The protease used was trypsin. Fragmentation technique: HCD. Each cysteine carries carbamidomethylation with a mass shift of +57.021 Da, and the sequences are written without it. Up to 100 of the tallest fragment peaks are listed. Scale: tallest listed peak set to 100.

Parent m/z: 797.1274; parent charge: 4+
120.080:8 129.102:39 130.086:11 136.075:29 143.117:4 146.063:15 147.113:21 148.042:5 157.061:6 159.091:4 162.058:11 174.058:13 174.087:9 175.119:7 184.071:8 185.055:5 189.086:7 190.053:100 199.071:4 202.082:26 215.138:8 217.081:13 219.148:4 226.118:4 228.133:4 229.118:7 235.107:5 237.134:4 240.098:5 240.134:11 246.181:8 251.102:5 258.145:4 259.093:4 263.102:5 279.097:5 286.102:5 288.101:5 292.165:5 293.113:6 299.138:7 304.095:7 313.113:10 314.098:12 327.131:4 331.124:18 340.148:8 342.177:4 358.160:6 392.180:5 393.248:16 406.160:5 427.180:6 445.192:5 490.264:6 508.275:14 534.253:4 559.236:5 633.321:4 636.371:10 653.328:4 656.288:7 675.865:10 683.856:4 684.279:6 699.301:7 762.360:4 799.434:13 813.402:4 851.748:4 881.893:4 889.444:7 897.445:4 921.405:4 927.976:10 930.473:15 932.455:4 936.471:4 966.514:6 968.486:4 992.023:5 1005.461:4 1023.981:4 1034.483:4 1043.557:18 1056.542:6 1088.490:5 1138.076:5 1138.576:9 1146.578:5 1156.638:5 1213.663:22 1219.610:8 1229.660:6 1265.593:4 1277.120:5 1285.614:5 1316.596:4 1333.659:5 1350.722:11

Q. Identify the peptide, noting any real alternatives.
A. [Acetyl]-M[Oxidation]NSELDYYEKFEEVHGILMYKDFVK - 99%

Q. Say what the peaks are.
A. 120.080 is Imm-F | 129.102 is y1-H2O+ | 130.086 is y1-NH3+ | 136.075 is Imm-Y | 147.113 is y1+ | 162.058 is a1+ | 174.087 is internal-NS-CO | 184.071 is internal-NS-H2O | 189.086 is internal-SE-CO | 190.053 is b1+ | 199.071 is internal-SE-H2O | 202.082 is internal-NS | 217.081 is internal-SE | 229.118 is internal-LD | 235.107 is internal-DF-CO | 237.134 is internal-VH | 240.098 is b2-CH4SO+ | 240.134 is internal-EK-H2O | 246.181 is y2+ | 251.102 is internal-DY-CO | 258.145 is internal-EK | 259.093 is internal-EE | 263.102 is internal-DF | 279.097 is internal-DY | 292.165 is internal-YK | 293.113 is internal-YE | 304.095 is b2+ | 313.113 is internal-NSE-H2O | 327.131 is b3-CH4SO+ | 331.124 is internal-NSE | 340.148 is internal-ELD-H2O | 358.160 is internal-ELD | 392.180 is internal-LDY | 393.248 is y3+ | 406.160 is internal-FEE | 445.192 is internal-SELD | 490.264 is y4-H2O+ | 508.275 is y4+ | 534.253 is internal-EKFE | 636.371 is y5+ | 675.865 is y11++ | 684.279 is b6-CH4SO+ | 799.434 is y6+ | 813.402 is y19+++ | 851.748 is y20+++ | 889.444 is y21+++ | 927.976 is y15++ | 930.473 is y7+ | 932.455 is y22+++ | 992.023 is y16++ | 1043.557 is y8+ | 1056.542 is y17++ | 1138.076 is y18++ | 1138.576 is y18++ isotope | 1156.638 is y9+ | 1213.663 is y10+ | 1219.610 is y19++ | 1277.120 is y20++ | 1333.659 is y21++ | 1350.722 is y11+

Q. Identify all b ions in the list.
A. b1 and b2.